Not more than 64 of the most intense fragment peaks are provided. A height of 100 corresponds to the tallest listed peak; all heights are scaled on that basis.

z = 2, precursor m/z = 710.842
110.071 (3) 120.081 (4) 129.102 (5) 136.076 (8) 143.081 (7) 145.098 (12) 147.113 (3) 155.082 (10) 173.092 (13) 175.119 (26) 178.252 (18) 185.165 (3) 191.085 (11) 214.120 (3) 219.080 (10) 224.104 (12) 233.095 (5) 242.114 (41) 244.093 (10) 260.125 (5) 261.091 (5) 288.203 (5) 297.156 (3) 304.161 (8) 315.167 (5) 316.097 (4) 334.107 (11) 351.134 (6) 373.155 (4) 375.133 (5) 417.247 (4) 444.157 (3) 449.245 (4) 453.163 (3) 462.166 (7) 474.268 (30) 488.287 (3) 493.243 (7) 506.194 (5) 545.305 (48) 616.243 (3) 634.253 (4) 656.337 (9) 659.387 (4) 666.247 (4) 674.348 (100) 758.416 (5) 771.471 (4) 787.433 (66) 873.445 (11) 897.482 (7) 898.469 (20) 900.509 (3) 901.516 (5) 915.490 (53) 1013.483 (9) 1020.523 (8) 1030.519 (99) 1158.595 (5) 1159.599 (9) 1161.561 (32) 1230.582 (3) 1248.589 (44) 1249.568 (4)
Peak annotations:
  175.119 y1 +R
  304.161 y2 +E
  417.247 y3 +L
  474.268 y4 +G
  545.305 y5 +A
  674.348 y6 +E
  787.433 y7 +I
  915.490 y8 +Q
  1030.519 y9 +D
  1161.561 y10 +M
  1248.589 y11 +S
  173.092 b2 +AT
  260.125 b3 +S
  506.194 b5 +MD
  634.253 b6 +Q
  656.337 y6-H2O
  897.482 y8-H2O
  898.469 y8-NH3
  449.245 y8-H2O++
  1013.483 y9-NH3
  1230.582 y11-H2O
  155.082 b2-H2O
  242.114 b3-H2O
  373.155 b4-H2O
  616.243 b6-H2O
  145.098 a2
  191.085 internal-SM-CO
  219.080 internal-SM
  244.093 internal-DQ
  316.097 internal-SMD-H2O
  334.107 internal-SMD
  375.133 internal-MDQ
  462.166 internal-SMDQ
Best match: ATSMDQIEAGLER [99%]
Modified residues: none
Chemical formula: C57H97N17O23S
Monoisotopic mass: 1419.6664 Da
Backbone bonds with an ion: 11 of 12
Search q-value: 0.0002
Order not fixed by the main ion series: A1-T2

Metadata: This one is from Moorella thermoacetica ATCC 39073. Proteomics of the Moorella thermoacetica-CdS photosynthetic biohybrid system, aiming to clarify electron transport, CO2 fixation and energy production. The peptides result from digestion with trypsin. The fragmentation method was HCD, and the measurements were made on Orbitrap Fusion Lumos.